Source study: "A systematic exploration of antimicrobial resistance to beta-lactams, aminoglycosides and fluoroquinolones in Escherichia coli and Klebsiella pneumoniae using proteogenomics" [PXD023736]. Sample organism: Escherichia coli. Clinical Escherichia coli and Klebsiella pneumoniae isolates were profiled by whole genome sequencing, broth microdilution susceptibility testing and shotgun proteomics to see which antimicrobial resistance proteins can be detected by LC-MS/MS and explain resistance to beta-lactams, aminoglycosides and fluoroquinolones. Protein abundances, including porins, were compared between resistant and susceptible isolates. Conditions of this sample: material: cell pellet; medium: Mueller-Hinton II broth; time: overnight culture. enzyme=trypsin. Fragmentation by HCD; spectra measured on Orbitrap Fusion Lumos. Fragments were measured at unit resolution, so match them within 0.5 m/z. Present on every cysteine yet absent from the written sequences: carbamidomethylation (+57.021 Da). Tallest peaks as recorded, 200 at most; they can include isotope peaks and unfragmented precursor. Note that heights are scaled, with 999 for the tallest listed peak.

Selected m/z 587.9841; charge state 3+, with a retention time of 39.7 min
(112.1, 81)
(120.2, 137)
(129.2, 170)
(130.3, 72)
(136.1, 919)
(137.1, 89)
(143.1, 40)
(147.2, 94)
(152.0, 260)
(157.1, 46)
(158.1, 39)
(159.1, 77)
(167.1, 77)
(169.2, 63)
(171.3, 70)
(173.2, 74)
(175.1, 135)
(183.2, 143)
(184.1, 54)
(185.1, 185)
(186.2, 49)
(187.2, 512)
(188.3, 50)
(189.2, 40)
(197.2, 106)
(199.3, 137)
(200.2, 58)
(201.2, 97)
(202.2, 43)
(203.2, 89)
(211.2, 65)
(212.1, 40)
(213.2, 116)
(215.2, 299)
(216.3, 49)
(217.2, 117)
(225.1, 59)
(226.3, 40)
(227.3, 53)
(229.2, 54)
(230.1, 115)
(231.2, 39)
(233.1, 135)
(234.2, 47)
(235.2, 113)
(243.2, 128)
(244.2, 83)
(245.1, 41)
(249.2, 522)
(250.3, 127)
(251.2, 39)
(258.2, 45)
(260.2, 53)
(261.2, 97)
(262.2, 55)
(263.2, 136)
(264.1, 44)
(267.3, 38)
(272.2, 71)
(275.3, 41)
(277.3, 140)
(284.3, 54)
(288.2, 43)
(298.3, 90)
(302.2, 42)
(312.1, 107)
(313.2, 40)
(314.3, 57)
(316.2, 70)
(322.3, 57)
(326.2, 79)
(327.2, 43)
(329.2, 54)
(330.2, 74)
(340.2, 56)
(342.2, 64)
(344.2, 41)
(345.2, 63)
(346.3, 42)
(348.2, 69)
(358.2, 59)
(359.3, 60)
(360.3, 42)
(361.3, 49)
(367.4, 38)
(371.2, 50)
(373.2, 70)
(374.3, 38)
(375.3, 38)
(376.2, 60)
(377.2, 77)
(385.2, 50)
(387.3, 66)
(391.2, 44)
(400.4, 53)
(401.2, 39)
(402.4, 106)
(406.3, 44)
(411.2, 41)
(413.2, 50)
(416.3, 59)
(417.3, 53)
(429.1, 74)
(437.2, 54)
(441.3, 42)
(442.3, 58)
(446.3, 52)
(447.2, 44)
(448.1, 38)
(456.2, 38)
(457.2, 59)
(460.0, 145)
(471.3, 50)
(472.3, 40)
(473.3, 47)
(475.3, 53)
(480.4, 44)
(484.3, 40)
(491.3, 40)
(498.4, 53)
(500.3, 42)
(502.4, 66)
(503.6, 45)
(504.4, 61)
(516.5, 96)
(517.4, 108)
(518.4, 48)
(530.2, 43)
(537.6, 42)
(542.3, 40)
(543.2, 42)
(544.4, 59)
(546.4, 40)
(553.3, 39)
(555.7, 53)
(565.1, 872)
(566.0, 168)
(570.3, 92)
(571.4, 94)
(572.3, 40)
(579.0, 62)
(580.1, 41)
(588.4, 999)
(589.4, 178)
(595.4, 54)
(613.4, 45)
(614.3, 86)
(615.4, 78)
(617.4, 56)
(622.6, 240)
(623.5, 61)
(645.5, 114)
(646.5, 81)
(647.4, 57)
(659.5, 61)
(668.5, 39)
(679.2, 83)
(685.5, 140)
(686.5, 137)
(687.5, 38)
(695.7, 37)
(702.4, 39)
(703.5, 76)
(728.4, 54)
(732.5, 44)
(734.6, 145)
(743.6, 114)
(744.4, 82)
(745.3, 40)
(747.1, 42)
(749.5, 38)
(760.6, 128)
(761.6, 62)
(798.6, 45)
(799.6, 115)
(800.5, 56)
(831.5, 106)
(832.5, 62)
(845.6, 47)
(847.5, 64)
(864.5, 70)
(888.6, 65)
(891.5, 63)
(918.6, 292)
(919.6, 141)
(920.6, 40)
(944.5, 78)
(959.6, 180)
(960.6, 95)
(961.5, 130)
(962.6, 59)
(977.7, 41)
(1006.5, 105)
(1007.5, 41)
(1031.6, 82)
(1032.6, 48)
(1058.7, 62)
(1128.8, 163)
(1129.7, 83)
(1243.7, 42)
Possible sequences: {"YLEIDPLSADKTQLR": "99%"}
Modifications: none | Formula: C78H128N20O26 | Monoisotopic mass: 1760.9309 Da | Intensity explained: 27% | Protein: Elongation factor P--(R)-beta-lysine ligase (epmA, P0A8N9) | Residues: 156-170 | Precursor neutral mass: 1760.930 Da | Residues whose order the peaks leave open: Y1-L2, T12-Q13
Matched peaks: y1 +R (175.1), y2 +L (288.2), y4 +TQ (517.4), y5 +K (645.5), y6 +D (760.6), y7 +A (831.5), y8 +S (918.6), y8++ (460.0), y9 +L (1031.6), y9++ (516.5), y10 +P (1128.8), y10++ (565.1), y10+++ (377.2), y11 +D (1243.7), y11++ (622.6), y12++ +I (679.2), b2 +YL (277.3), b3 +E (406.3), a2 (249.2), y13++ or y6-NH3 (743.6), Y immonium (136.1), y4 13C (518.4), y6 13C (761.6), y7 13C (832.5), y8 13C (919.6), y9 13C (1032.6), y10 13C (1129.7)